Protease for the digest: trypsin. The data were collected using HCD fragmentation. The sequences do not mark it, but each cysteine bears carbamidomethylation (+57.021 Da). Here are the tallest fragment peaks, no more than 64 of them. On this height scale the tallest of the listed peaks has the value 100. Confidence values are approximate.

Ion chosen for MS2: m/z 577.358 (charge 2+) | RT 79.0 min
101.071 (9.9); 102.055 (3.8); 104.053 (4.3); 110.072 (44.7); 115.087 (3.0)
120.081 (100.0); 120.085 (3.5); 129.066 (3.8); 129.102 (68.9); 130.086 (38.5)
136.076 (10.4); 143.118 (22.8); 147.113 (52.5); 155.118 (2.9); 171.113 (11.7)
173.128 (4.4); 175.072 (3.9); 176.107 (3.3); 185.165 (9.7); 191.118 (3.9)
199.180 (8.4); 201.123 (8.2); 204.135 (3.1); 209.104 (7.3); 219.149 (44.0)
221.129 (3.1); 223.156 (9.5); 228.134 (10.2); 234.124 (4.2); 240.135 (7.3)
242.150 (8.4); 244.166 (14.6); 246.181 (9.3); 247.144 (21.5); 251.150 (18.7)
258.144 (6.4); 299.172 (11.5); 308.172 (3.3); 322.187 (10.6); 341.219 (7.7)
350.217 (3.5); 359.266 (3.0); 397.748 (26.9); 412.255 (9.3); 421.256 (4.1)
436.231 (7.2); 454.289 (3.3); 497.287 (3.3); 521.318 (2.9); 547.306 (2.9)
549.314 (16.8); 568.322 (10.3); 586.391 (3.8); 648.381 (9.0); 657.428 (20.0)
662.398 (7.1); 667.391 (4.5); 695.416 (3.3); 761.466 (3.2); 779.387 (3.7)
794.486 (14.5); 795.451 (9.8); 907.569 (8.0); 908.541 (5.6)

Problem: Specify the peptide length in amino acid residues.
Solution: The peptide is 10 residues long.

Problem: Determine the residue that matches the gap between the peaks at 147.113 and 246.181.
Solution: The gap amounts to 99.068; the matching residue is valine (V) at residue mass 99.068.

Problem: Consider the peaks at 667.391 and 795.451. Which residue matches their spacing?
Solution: The residue mass of glutamine (Q) is 128.059, which matches the gap of 128.060.

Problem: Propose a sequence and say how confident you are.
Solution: FVLHAVQLVK - 0.99

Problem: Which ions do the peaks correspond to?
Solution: 101.071 Q immonium | 110.072 H immonium | 120.081 F immonium | 129.102 y1-H2O | 130.086 y1-NH3 | 143.118 internal-AV-CO | 147.113 y1 | 171.113 internal-AV | 209.104 internal-HA | 219.149 a2 | 223.156 internal-LH-CO | 228.134 internal-VQ | 242.150 internal-QL | 246.181 y2 | 247.144 b2 | 251.150 internal-LH | 299.172 internal-AVQ | 308.172 internal-HAV | 322.187 internal-LHA | 341.219 internal-VQL | 350.217 internal-VLH | 359.266 y3 | 397.748 y7 2+ | 412.255 internal-AVQL | 421.256 internal-VLHA | 436.231 internal-HAVQ | 454.289 y8 2+ | 497.287 b4 | 568.322 b5 | 586.391 y5 | 657.428 y6 | 667.391 b6 | 794.486 y7 | 795.451 b7 | 907.569 y8 | 908.541 b8

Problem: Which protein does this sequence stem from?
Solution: Tripeptidyl-peptidase 2 (Tpp2, Q64514), residues 688 to 697.